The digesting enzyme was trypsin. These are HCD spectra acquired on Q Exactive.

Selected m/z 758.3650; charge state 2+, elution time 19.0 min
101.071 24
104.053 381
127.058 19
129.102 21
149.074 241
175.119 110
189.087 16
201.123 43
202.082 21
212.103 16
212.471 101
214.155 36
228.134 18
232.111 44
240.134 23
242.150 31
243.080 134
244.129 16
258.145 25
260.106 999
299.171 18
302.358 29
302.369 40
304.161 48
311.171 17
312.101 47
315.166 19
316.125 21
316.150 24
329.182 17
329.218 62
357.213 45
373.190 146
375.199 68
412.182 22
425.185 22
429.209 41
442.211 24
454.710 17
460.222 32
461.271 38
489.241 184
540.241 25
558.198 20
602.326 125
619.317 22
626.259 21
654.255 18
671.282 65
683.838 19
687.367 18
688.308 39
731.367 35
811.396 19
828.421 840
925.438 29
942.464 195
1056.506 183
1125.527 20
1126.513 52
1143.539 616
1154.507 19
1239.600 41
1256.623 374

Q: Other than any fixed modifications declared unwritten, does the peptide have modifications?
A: No, none to report.

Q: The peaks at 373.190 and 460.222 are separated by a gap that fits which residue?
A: That is a gap of 87.032, so it matches serine (S) (residue mass 87.032).

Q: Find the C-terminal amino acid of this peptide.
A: Arginine, i.e. R.

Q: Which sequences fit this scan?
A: MQISNNPEINAER, 99%

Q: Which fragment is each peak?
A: 101.07 Q immonium, 104.05 M immonium, 175.12 y1, 201.12 internal IS, 202.08 internal SN, 212.10 internal NP, 214.16 internal QI-28, 228.13 internal IN, 232.11 a2, 242.15 internal QI, 243.08 b2-17, 260.11 b2, 299.17 internal INA, 304.16 y2, 311.17 internal QIS-18, 315.17 internal ISN, 316.13 internal SNN, 329.18 internal QIS, 373.19 b3, 375.20 y3, 429.21 internal ISNN, 442.21 b4-18, 460.22 b4, 489.24 y4, 602.33 y5, 671.28 b6-17, 683.84 y12-18^2, 688.31 b6, 731.37 y6, 811.40 y7-17, 828.42 y7, 925.44 y8-17, 942.46 y8, 1056.51 y9, 1125.53 y10-18, 1126.51 y10-17, 1143.54 y10, 1239.60 y11-17, 1256.62 y11

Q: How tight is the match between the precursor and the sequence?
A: Calculated m/z 758.3646 implies an error of +0.5 ppm.

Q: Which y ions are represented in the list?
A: y1, y2, y3, y4, y5, y6, y7, y8, y9, y10 and y11.

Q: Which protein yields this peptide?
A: Cell division protein ZipA (JBK99_03915, A0AAN5Q0F2), residues 196 to 208 (not unique: other genes encoding it, 1).